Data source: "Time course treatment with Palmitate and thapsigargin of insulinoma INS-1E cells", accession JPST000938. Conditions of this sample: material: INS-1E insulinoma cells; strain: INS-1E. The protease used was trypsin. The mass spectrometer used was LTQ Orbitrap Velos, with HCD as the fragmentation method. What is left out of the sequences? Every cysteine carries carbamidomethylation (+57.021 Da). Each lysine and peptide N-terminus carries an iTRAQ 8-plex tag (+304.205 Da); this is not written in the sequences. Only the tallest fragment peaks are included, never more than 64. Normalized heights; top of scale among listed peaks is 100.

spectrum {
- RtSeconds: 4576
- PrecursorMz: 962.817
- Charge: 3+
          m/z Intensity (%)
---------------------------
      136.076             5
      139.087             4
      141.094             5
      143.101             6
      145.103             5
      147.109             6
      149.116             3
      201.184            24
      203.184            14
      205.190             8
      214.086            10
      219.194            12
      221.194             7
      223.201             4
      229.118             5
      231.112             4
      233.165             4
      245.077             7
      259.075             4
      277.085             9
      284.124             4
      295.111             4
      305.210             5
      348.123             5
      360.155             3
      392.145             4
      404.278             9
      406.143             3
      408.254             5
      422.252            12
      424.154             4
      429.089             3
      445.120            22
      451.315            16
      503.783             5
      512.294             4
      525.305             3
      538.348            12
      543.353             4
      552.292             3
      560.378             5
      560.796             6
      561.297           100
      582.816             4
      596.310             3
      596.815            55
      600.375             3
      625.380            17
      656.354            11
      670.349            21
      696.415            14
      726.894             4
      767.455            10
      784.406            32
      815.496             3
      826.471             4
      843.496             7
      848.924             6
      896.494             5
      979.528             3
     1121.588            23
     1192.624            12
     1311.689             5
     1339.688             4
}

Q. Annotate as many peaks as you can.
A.
ion	m/z
y1	451.315
y2	538.348
y3	625.380
y4	696.415
y5	767.455
y6	896.494
b1	404.278
b2	560.378
b5	843.496
b5^2	422.252
b6^2	503.783
b7	1121.588
b7^2	561.297
b8	1192.624
b8^2	596.815
b9	1339.688
b9^2	670.349
b10^2	726.894
b11^2	784.406
b12^2	848.924
y7-CH4SO	979.528
b2-NH3	543.353
b3-NH3	600.375
b5-NH3	826.471
b7-H2O^2	552.292
a5	815.496
a9	1311.689
LD internal	229.118
DE internal	245.077
M(ox)E-H2O internal	259.075
M(ox)E internal	277.085
GPE internal	284.124
FM(ox) internal	295.111
M(ox)EA internal	348.123
DEF internal	392.145
EFM(ox)-H2O internal	406.143
EFM(ox) internal	424.154
immonium Y	136.076
cleaved tag	305.210

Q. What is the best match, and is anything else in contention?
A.
  VRGPEYDAFLDEFM(ox)EAASSK, probability 0.99

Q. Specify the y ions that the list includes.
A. y1, y2, y3, y4, y5 and y6.

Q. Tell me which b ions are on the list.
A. b1, b2, b5, b6, b7, b8, b9, b10, b11 and b12.